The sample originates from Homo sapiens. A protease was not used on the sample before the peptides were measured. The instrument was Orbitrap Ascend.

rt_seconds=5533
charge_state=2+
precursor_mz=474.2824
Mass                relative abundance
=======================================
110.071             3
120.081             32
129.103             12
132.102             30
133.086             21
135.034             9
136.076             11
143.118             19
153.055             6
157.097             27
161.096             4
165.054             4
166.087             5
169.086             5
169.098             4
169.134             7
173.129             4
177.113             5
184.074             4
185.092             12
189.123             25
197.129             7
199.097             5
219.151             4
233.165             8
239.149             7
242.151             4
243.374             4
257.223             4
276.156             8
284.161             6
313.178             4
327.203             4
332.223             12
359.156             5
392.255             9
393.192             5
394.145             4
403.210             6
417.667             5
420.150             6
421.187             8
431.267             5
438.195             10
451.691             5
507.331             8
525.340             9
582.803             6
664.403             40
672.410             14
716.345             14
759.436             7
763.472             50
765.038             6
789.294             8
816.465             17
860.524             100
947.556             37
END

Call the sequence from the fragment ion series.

From precursor m/z 474.2824 and charge 2+, the neutral mass comes to 946.550 Da.

y ions read from the C-terminal end; the starting point is water plus a proton (19.018):
y1 132.102: +113.084 = L/I
y2 189.123: +57.021 = G
y3 276.156: +87.033 = S
y? 664.403: +388.247 = residues not identified by this step
y? 763.472: +99.069 = V
y? 860.524: +97.052 = P
Delta mass, final y ion to intact peptide (MH+): 87.03 = S

We read the b series from the N-terminus, starting from a proton (1.007):
b2 185.092: +184.085 = a gap consistent with P + S
b3 284.161: +99.069 = V
b5 525.340: +241.179 = a gap consistent with K + L/I
b6 672.410: +147.070 = F
b7 759.436: +87.026 = S
b8 816.465: +57.029 = G
From: last b ion; to: whole peptide (MH+ - H2O); difference: 113.08 = L/I

From these steps alone: SPV<241.179>FSGL. L stands for leucine or isoleucine, which have the same mass.

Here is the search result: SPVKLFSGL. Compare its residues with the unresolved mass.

241.179: KL, 241.179 by calculation
Its calculated mass is 946.549 Da, and the precursor gives 946.550.

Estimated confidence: very high
Peak annotations: 132.102: y1 | 189.123: y2 | 276.156: y3 | 664.403: y6 | 763.472: y7 | 860.524: y8 | 185.092: b2 | 284.161: b3 | 525.340: b5 | 672.410: b6 | 759.436: b7 | 816.465: b8 | 507.331: b5-H2O | 157.097: a2 | 947.556: precursor | 169.134: PV-CO internal | 197.129: PV internal | 120.081: Imm-F